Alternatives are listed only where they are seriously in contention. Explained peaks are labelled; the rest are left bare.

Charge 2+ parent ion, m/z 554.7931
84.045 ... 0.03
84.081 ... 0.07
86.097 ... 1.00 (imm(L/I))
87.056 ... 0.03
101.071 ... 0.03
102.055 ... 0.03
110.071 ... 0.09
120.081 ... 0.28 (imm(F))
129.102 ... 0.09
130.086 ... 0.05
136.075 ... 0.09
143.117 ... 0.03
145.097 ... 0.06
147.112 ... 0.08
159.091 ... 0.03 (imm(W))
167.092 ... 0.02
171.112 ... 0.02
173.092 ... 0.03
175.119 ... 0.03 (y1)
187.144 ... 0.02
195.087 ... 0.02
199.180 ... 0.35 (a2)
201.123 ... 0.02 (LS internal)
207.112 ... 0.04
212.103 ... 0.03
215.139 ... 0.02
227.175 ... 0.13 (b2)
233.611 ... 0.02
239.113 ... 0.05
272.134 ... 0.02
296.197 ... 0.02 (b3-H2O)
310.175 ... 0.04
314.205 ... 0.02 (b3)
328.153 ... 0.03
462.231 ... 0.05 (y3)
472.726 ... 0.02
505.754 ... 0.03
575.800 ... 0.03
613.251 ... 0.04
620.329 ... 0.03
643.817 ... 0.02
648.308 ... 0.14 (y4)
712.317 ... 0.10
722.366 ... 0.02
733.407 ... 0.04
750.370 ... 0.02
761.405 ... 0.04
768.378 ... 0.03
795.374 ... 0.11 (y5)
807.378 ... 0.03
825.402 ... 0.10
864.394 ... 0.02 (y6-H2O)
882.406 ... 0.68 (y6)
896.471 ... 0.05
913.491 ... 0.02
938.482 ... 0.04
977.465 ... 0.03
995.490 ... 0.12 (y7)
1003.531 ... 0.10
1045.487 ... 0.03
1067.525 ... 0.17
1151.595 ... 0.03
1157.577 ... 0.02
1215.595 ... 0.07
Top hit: ILSFWTE[Carbamidomethyl]R
Confidence: 0.75
Next best: another sequence or form, probability 0.25

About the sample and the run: Sample origin: Flavobacterium johnsoniae. The study asks which PorP/SprF-like shuttle proteins recognize Type B C-terminal domains (CTDs) of type IX secretion substrates in Flavobacterium johnsoniae. Strains producing sfGFP fused to various CTDs, or periplasmic sfGFP as a control, were cross-linked and anti-GFP pull-downs were analysed by label-free quantitative proteomics, with three biological replicates each injected three times. Proteins were digested with trypsin. The instrument used was Q Exactive Plus. Note that fragments of known charge are reported as if singly charged.